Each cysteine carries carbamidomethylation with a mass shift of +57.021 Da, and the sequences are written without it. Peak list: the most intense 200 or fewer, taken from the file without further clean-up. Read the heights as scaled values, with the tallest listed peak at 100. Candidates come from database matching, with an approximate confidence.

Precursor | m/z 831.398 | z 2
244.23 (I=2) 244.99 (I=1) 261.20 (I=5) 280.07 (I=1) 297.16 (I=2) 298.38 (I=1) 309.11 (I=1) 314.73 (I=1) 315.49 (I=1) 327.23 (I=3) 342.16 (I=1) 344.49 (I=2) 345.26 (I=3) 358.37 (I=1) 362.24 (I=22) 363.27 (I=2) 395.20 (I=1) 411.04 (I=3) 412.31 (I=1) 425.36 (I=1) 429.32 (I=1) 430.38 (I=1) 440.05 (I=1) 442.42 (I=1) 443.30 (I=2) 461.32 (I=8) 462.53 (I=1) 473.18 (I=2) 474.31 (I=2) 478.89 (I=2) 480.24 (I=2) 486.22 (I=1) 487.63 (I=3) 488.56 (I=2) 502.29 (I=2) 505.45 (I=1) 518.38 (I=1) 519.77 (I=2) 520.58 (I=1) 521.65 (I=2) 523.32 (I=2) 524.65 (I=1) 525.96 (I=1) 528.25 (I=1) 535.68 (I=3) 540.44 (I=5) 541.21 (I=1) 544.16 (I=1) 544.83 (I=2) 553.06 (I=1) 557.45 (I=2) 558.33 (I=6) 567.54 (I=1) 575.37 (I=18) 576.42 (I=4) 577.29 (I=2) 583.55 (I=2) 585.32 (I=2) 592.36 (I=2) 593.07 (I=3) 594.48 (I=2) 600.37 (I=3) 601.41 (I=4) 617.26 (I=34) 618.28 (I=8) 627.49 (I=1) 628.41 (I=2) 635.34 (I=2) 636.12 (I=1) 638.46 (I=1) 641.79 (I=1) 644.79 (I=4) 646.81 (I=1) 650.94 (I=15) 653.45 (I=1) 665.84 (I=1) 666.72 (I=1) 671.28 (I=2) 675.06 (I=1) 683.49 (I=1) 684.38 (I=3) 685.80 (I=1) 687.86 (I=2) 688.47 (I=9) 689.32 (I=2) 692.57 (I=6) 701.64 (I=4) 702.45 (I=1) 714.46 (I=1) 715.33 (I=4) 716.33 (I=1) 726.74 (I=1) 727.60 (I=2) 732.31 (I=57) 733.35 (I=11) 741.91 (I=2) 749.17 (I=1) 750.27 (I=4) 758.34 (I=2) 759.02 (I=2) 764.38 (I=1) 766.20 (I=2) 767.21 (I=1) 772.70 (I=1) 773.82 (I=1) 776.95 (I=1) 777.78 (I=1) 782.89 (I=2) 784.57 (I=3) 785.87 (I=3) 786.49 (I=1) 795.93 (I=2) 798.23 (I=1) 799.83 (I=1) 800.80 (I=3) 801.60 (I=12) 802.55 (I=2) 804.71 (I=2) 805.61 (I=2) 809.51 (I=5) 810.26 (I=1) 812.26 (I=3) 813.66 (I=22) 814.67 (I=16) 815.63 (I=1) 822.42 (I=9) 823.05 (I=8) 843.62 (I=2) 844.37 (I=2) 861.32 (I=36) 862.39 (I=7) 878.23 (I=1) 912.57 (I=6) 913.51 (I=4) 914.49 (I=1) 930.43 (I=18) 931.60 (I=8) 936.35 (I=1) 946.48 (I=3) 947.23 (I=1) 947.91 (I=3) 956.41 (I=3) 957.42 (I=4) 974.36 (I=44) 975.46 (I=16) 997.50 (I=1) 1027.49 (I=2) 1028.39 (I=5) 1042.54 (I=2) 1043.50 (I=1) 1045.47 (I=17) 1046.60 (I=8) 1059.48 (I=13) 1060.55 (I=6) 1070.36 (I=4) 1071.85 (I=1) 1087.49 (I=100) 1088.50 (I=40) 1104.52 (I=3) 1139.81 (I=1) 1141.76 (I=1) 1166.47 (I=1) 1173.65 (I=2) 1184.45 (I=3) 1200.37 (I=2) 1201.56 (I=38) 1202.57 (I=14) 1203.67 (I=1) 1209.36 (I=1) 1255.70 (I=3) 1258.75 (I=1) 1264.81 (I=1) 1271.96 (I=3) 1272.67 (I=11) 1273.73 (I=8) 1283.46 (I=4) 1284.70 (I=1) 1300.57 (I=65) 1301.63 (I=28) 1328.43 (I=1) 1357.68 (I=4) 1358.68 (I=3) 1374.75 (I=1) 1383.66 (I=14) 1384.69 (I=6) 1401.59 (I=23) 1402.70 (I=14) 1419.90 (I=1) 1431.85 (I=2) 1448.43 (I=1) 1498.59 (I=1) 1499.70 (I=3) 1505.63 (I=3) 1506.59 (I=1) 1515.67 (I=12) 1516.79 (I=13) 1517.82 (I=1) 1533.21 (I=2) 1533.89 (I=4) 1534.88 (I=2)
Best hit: RGQCDDELINVTNK
Estimated confidence: confident, 99%
Next best: -
Share of listed intensity explained: 70%
Residues whose order the peaks leave open: G2-D5
Fragment ions:
* 1087.49 = b9
* 1300.57 = b11
* 732.31 = b6
* 974.36 = b8
* 1088.50 = b9 isotope
* 1201.56 = b10
* 861.32 = b7
* 617.26 = b5
* 1301.63 = b11 isotope
* 1401.59 = b12
* 362.24 = y3
* 575.37 = y5
* 930.43 = y8
* 1045.47 = y9
* 975.46 = b8 isotope
* 650.94 = b11++
* 1202.57 = b10 isotope
* 1383.66 = b12-H2O
* 1402.70 = b12 isotope
* 1059.48 = a9
* 1516.79 = b13 isotope
* 801.60 = y7
* 1515.67 = b13
* 733.35 = b6 isotope
* 688.47 = y6
* 822.42 = parent-H2O++
* 461.32 = y4
* 618.28 = b5 isotope
* 1046.60 = y9 isotope
* 931.60 = y8 isotope
* 862.39 = b7 isotope
* 558.33 = y5-NH3
* 912.57 = y8-H2O
* 261.20 = y2
* 1070.36 = b9-NH3
* 576.42 = y5 isotope
* 957.42 = b8-NH3
* 715.33 = b6-NH3
* 345.26 = y3-NH3
* 1505.63 = y13
* 956.41 = b8-H2O
* 1184.45 = b10-NH3
* 802.55 = y7 isotope
* 1027.49 = y9-H2O
* 671.28 = y6-NH3
* 443.30 = y4-H2O
* 689.32 = y6 isotope
* 363.27 = y3 isotope
* 716.33 = b6-NH3 isotope
* 1506.59 = y13 isotope

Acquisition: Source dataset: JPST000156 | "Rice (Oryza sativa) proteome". This sample is of Oryza sativa origin. Sample conditions: material: undifferentiated cultured cells; extract: tryptic digest. Proteolysis was carried out with trypsin. The experiment used LTQ Orbitrap as its mass spectrometer. MS2 resolution: low (0.5 m/z tolerance).